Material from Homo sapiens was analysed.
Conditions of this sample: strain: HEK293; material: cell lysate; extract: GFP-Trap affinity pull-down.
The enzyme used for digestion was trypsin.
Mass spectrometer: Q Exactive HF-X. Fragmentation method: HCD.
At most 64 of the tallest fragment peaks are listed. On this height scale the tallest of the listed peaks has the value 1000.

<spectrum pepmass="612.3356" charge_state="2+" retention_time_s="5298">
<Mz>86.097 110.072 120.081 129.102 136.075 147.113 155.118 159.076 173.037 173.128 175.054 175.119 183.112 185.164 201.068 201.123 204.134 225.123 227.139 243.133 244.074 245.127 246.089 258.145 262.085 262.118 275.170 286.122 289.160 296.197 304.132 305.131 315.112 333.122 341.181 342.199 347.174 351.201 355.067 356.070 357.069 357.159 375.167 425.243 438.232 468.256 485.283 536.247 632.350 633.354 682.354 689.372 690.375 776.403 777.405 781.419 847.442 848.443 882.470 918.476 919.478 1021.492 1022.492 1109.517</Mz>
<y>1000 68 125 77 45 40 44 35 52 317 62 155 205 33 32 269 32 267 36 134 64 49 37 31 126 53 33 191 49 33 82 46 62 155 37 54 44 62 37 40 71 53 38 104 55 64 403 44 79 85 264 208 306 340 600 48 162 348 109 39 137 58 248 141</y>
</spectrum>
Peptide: (+42.01)-SLVTVPFYQK, probability 99%
PTMs: acetylation on the N-terminus
Elemental formula: C59H90N12O16
Bond coverage: 7 of 9
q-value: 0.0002
Protein: Myomesin-2 (MYOM2, P54296)
Protein positions: 2-11
Precursor neutral mass: 1222.657 Da
Order taken from the database: S1-L2, P6-F7
Ion assignments: 147.113 y1, 275.170 y2, 438.232 y3, 682.354 y5, 781.419 y6, 882.470 y7, 243.133 b2, 342.199 b3, 129.102 y1-H2O, 258.145 y2-NH3, 225.123 b2-H2O, 425.243 b4-H2O, 536.247 PFYQ internal, 86.097 imm. L/I, 120.081 imm. F, 136.075 imm. Y